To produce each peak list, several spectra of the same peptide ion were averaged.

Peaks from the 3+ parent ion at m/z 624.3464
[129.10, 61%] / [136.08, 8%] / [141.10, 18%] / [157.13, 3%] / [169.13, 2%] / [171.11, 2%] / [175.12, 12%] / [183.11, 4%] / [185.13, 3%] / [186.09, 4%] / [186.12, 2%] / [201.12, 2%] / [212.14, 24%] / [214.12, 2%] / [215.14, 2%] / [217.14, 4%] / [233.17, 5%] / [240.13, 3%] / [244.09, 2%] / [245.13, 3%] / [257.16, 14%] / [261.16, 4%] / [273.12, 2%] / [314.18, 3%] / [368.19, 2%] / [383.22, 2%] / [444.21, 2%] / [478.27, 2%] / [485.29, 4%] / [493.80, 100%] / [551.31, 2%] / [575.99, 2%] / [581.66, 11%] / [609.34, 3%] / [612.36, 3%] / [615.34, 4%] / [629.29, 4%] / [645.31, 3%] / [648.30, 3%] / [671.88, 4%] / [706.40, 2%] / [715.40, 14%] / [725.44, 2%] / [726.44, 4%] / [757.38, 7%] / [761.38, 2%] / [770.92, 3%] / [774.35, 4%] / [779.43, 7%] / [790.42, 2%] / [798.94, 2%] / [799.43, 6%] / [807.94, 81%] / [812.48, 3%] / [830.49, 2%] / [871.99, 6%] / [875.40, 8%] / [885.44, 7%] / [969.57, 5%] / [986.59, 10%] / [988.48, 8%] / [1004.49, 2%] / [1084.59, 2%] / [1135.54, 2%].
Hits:
1. [+57.0215]-AKGQSLQDPFLNALRR (0.90)
2. AK[+57.0215]GQSLQDPFLNALRR (0.10)
The doubt is over which residue is modified.
Modifications: carbamidomethylation on the N-terminus
Molecular formula: C81H135N27O24
Theoretical neutral mass: 1870.0173 Da
Cleavages seen: 9 of 15
Residues whose order the peaks leave open: P9-R15
Peak labels, taking the likeliest candidate: internal AL-CO (157.13), y1 (175.12), internal SL-H2O (183.11), internal AL (185.13), internal GQ (186.09), internal KG (186.12), internal SL (201.12), internal PF-CO (217.14), internal FL-CO (233.17), b2-NH3 (240.13), internal QD (244.09), internal PF (245.13), b2 (257.16), internal FL (261.16), internal GQS (273.12), b3 (314.18), internal SLQD (444.21), y8-NH3++ (485.29), y8++ (493.80), y9++ (551.31), y15+++ (581.66), y5-NH3 (612.36), y10++ (615.34), y11++ (671.88), y12-H2O++ (706.40), y12++ (715.40), y6-NH3 (725.44), y13++ (779.43), y14-H2O++ (798.94), y14-NH3++ (799.43), y14++ (807.94), y15++ (871.99), b8 (885.44), y8-NH3 (969.57), y8 (986.59), y9-NH3 (1084.59)

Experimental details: This one is from Escherichia coli. Which fragmentation method? HCD.